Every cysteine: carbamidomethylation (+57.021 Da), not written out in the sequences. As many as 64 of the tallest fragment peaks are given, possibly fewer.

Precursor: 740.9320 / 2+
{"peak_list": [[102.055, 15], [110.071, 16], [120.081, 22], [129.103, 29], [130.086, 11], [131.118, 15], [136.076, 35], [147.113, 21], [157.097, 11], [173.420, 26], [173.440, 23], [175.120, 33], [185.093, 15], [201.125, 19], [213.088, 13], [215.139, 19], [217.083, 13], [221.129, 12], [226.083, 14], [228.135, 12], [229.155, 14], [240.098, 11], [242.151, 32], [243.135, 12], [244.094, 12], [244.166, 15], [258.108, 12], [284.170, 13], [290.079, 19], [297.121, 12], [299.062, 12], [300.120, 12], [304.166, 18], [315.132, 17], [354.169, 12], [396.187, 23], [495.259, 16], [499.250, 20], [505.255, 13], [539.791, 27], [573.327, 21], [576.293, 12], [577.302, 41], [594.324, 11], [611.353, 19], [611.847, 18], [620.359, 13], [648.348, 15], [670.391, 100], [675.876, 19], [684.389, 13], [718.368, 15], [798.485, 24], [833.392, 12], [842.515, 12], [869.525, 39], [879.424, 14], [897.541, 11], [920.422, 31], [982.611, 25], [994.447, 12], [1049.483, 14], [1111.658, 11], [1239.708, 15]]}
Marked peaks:
670.391,y6
869.525,y8
175.120,y1
242.151,b2
982.611,y9
798.485,y7
499.250,b4
675.876,y12-NH3++
611.353,y11-H2O++
304.166,y2
611.847,y11-NH3++
1239.708,y11
102.055,imm. E
684.389,y12++
620.359,y11++
1111.658,y10
594.324,b5-H2O
Call: IQQELAKPGVLER [99%]
Calculated monoisotopic mass: 1479.8409 Da
Mass error: +5.7 ppm
Intensity explained: 35%
Cleavages seen: 9 of 12
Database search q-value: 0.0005
Measured neutral mass: 1479.849 Da

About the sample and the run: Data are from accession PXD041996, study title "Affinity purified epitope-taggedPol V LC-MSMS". The sample derives from Arabidopsis thaliana. Recorded for this sample: strain: T87 cell line; material: cultured cells; genotype: stably expressing 3xFLAG-10xHis-NRPE1 and GFP; extract: anti-FLAG affinity purified Pol V complex; medium: JPL3 medium. Protease: trypsin. Instrument and fragmentation method: Q Exactive, HCD.